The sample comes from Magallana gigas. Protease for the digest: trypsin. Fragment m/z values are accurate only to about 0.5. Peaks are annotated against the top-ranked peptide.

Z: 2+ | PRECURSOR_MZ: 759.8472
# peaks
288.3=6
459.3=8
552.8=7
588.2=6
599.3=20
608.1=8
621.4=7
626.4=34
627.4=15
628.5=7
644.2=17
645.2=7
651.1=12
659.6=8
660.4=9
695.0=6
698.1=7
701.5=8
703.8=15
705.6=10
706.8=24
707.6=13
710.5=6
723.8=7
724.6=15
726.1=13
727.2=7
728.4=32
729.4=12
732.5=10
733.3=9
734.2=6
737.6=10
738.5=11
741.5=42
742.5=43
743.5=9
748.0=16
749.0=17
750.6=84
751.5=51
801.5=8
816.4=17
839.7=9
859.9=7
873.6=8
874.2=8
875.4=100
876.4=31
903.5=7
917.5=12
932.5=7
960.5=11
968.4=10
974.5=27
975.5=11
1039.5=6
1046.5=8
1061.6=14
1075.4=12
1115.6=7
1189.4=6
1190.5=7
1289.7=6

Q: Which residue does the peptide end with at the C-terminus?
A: R, arginine.

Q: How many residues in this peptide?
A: It contains 12 residues.

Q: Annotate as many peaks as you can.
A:
mz,ion
599.3,y4
728.4,y5 +E
875.4,y6 +F
974.5,y7 +V
1075.4,y8 +T
1189.4,y9 +N
644.2,b6
626.4,b6-H2O
903.5,b8-NH3
750.6,parent-H2O^2
627.4,b6-H2O 13C
645.2,b6 13C
729.4,y5 13C
876.4,y6 13C
975.5,y7 13C

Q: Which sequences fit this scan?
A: LSENTVFEC[+57.0215]TYR
Confidence in the match: very strong, 99%
Other contenders: none

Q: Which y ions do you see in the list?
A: y4, y5, y6, y7, y8 and y9.